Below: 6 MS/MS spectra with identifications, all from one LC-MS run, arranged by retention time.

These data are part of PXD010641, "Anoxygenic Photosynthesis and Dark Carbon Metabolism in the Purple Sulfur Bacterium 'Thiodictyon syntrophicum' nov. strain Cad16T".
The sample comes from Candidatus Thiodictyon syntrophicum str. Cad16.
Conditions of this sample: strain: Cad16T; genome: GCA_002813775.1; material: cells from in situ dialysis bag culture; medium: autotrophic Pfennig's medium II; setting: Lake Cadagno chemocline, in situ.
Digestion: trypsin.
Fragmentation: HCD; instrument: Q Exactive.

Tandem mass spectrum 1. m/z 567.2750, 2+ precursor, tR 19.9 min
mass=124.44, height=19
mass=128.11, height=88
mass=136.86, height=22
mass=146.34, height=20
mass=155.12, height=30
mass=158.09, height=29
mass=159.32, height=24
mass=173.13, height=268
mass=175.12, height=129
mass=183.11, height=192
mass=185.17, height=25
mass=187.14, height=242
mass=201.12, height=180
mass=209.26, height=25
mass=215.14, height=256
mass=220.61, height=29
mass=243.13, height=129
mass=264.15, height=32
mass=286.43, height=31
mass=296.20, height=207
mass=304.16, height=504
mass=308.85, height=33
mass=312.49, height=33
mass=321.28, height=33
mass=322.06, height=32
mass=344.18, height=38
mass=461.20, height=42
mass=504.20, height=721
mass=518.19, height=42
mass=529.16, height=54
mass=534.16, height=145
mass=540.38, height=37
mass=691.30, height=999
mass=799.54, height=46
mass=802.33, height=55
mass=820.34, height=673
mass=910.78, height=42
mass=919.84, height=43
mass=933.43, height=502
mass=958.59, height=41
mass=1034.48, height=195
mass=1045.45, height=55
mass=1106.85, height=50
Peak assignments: 158.09 -> y1-NH3, 173.13 -> a2, 175.12 -> y1, 183.11 -> b2-H2O, 187.14 -> int(TL-CO), 201.12 -> b2, 215.14 -> int(TL), 243.13 -> int(LE), 296.20 -> b3-H2O, 304.16 -> y2, 344.18 -> int(TLE), 691.30 -> y6, 802.33 -> y7-H2O, 820.34 -> y7, 933.43 -> y8, 1034.48 -> y9
Call: VTLEGNTDER (0.99)
Modified residues: none; Calculated monoisotopic mass: 1132.5360 Da; Mass error: -0.5 ppm; Species: Candidatus Thiodictyon; Precursor neutral mass: 1132.535 Da

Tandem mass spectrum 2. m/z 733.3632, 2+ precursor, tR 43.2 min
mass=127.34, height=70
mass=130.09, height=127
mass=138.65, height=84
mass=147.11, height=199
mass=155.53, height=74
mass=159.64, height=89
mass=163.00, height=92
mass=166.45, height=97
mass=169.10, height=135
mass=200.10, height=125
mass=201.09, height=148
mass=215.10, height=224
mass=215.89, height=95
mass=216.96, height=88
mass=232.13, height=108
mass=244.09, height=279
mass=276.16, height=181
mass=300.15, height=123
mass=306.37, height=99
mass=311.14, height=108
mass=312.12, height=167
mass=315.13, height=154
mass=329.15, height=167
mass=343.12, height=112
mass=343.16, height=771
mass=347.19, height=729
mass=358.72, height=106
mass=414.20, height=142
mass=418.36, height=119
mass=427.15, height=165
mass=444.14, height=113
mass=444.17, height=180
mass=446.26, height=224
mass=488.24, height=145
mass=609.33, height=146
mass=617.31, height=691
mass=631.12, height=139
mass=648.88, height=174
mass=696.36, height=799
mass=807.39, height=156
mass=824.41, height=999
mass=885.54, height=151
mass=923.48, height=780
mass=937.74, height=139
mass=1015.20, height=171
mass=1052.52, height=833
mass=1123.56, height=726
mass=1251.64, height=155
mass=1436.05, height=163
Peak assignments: 130.09 -> y1-NH3, 147.11 -> y1, 200.10 -> int(QA), 201.09 -> int(AE), 215.10 -> b2, 244.09 -> int(DQ), 276.16 -> y2, 300.15 -> int(AEV), 311.14 -> int(QAE-H2O), 315.13 -> int(DQA), 329.15 -> int(QAE), 343.16 -> b3, 347.19 -> y3, 414.20 -> b4, 444.17 -> int(DQAE), 446.26 -> y4, 609.33 -> y5, 617.31 -> y11-H2O++, 696.36 -> y6, 807.39 -> y7-NH3, 824.41 -> y7, 923.48 -> y8, 1052.52 -> y9, 1123.56 -> y10
Call: VDQAEVQSYVAEK (0.99)
Modified residues: none; Calculated monoisotopic mass: 1464.7096 Da; Mass error: +1.5 ppm; Species: Candidatus Thiodictyon; Precursor neutral mass: 1464.712 Da

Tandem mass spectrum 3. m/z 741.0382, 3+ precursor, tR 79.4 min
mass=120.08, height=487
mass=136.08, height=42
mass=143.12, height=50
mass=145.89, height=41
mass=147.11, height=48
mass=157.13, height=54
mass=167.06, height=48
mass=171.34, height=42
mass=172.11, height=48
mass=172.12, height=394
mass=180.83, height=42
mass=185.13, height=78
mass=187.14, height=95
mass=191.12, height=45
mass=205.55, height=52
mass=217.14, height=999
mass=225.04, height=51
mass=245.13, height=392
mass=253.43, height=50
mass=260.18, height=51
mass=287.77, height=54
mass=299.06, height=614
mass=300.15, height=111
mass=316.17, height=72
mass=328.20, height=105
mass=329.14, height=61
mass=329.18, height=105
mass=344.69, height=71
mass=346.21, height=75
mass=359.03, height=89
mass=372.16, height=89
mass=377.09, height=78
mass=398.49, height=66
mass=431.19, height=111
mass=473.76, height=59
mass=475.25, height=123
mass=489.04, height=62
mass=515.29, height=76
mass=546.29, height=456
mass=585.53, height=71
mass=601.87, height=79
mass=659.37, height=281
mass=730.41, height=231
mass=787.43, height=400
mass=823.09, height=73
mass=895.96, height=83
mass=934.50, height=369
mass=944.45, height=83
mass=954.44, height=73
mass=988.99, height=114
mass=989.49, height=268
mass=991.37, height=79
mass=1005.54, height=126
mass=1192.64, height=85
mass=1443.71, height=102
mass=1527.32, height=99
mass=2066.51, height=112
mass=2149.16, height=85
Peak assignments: 120.08 -> imm. F, 136.08 -> imm. Y, 147.11 -> y1, 157.13 -> int(LA-CO), 185.13 -> int(LA), 217.14 -> a2, 245.13 -> b2, 300.15 -> int(LAD), 316.17 -> b3, 328.20 -> y3-H2O, 329.14 -> int(AEQ), 329.18 -> y3-NH3, 346.21 -> y3, 372.16 -> int(AYH), 431.19 -> b4, 475.25 -> y4, 546.29 -> y5, 659.37 -> y6, 730.41 -> y7, 787.43 -> y8, 895.96 -> y17++, 934.50 -> y9, 988.99 -> y19++, 1005.54 -> y10, 1443.71 -> y14
Call: MLADIAYHDSVAFGAIAEQAK (0.99)
Modified residues: none; Calculated monoisotopic mass: 2220.0885 Da; Mass error: +1.9 ppm; Species: Candidatus Thiodictyon; Precursor neutral mass: 2220.093 Da

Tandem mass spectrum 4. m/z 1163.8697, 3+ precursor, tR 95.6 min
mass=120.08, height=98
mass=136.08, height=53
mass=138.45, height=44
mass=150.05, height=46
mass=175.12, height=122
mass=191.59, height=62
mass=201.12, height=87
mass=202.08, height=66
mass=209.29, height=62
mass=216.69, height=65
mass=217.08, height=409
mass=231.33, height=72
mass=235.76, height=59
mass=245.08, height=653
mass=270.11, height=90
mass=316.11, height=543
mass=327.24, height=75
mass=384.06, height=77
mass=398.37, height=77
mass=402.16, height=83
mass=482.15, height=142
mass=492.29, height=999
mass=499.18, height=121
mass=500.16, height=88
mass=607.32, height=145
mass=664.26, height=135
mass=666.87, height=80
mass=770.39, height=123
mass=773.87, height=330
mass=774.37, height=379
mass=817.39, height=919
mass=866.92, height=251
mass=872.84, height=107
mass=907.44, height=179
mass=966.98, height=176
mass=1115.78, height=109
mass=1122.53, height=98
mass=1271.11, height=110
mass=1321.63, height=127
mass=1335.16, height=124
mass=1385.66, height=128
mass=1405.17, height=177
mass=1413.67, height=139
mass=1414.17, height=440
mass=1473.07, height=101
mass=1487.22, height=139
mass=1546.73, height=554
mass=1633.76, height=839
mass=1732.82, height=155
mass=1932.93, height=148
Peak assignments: 120.08 -> imm. F, 136.08 -> imm. Y, 175.12 -> y1, 201.12 -> int(LS), 202.08 -> int(SN), 217.08 -> a2, 245.08 -> b2, 316.11 -> b3, 402.16 -> int(EASN), 492.29 -> y4, 499.18 -> b5-H2O, 500.16 -> b5-NH3, 607.32 -> y5, 664.26 -> b6, 770.39 -> y6, 773.87 -> y13++, 774.37 -> y13++ isotope, 817.39 -> y14++, 866.92 -> y15++, 907.44 -> y7, 966.98 -> y17++, 1405.17 -> y25-NH3++, 1413.67 -> y25++, 1414.17 -> y25++ isotope, 1487.22 -> y26++, 1546.73 -> y13, 1633.76 -> y14, 1732.82 -> y15, 1932.93 -> y17
Call: DEASNFGTQDTMFLSLVSPEGNLEHYDGFLR (0.90)
Modified residues: none; Calculated monoisotopic mass: 3488.5831 Da; Mass error: +1.2 ppm; Species: Candidatus Thiodictyon; Precursor neutral mass: 3488.587 Da

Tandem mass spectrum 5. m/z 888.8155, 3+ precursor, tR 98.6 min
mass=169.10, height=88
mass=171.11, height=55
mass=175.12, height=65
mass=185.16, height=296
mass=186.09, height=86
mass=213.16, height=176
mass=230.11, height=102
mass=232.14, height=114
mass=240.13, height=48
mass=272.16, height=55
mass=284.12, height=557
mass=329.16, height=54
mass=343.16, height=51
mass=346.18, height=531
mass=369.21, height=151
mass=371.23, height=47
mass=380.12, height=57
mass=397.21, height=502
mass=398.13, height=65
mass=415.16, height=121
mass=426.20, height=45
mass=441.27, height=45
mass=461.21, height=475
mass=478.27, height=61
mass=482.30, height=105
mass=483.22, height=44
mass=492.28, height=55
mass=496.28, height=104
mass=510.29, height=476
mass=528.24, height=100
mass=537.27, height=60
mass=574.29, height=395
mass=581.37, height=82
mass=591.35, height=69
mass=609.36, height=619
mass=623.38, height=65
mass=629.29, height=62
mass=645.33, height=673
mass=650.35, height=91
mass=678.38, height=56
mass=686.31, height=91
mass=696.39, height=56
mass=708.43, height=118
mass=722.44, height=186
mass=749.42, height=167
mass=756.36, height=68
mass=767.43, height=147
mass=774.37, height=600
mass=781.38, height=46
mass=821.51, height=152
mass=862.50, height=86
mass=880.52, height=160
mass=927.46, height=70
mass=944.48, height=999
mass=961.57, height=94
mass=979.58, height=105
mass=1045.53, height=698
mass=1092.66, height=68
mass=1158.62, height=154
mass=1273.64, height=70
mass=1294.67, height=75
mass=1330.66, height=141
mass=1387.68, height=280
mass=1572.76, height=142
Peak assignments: 169.10 -> int(PA), 171.11 -> int(IG), 175.12 -> y1, 185.16 -> a2, 186.09 -> int(GQ), 213.16 -> b2, 232.14 -> y2, 272.16 -> int(SAI), 284.12 -> int(PAD), 329.16 -> y3-NH3, 343.16 -> int(LDN), 346.18 -> y3, 371.23 -> int(IVSA), 397.21 -> int(LPAD), 441.27 -> int(DLIV), 461.21 -> y4, 478.27 -> b5-H2O, 496.28 -> b5, 510.29 -> int(PADLI), 574.29 -> y5, 581.37 -> a6, 591.35 -> b6-H2O, 609.36 -> b6, 645.33 -> y6, 722.44 -> b7, 756.36 -> y7-H2O, 774.37 -> y7, 821.51 -> b8, 927.46 -> y9-NH3, 944.48 -> y9, 961.57 -> b10-H2O, 979.58 -> b10, 1045.53 -> y10, 1092.66 -> b11, 1158.62 -> y11, 1273.64 -> y12, 1330.66 -> y13, 1387.68 -> y14, 1572.76 -> y16
Call: VLPADLIVSAIGQGGDLTGLEALDNGR (0.99)
Modified residues: none; Calculated monoisotopic mass: 2663.4130 Da; Mass error: +4.4 ppm; Species: Candidatus Thiodictyon; Precursor neutral mass: 2663.425 Da

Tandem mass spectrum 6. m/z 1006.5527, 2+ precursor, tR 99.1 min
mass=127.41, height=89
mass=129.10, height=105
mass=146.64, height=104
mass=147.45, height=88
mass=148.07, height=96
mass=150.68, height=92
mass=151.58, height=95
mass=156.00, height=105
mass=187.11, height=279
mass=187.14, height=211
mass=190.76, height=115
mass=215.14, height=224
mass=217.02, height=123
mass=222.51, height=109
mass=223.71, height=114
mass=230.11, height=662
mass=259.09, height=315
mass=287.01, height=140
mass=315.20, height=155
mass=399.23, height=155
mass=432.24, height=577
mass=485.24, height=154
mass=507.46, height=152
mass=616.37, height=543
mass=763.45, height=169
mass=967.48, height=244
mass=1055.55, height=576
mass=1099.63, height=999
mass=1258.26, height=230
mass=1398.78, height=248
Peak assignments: 129.10 -> y1-H2O, 187.14 -> a2, 215.14 -> b2, 399.23 -> int(LGID), 432.24 -> y4, 616.37 -> y6, 967.48 -> b10-NH3, 1099.63 -> y11, 1398.78 -> y14
Call: TIAEQADALAALLDALGIDK (0.90)
Modified residues: none; Calculated monoisotopic mass: 2011.0837 Da; Mass error: +3.5 ppm; Species: Candidatus Thiodictyon; Precursor neutral mass: 2011.091 Da